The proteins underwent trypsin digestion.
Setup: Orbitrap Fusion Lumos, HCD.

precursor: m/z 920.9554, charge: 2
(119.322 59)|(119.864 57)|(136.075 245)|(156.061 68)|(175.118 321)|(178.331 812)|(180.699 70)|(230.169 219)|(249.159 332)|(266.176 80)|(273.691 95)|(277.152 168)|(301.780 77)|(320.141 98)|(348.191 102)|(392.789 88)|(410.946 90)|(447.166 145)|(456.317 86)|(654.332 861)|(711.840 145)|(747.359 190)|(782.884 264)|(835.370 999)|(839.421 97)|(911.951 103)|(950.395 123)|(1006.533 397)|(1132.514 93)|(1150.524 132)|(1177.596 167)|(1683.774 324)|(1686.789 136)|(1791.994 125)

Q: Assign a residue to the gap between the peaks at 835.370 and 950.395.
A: The gap is 115.025, which matches aspartate (D), residue mass 115.027.

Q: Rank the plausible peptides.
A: YLAADK[+229.1629]DGNVTC[+57.0215]ER
Est. probability: 99%

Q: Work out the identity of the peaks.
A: y1 +R 175.12; y7 835.37; y8 +D 950.40; y9++ +K[+229.1629] 654.33; y10++ +D 711.84; y11++ +A 747.36; y12++ +A 782.88; y13++ +L 839.42; b2 +YL 277.15; b3 +A 348.19; b7 1006.53; b9 +GN 1177.60; y3-NH3 447.17; a2 249.16; precursor-H2O++ 911.95; Imm-Y 136.08; intact tag 230.17

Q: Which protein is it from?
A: Fascin (FSCN1, Q16658), residues 69 to 82.

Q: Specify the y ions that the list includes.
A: y1, y7, y8, y9, y10, y11, y12 and y13.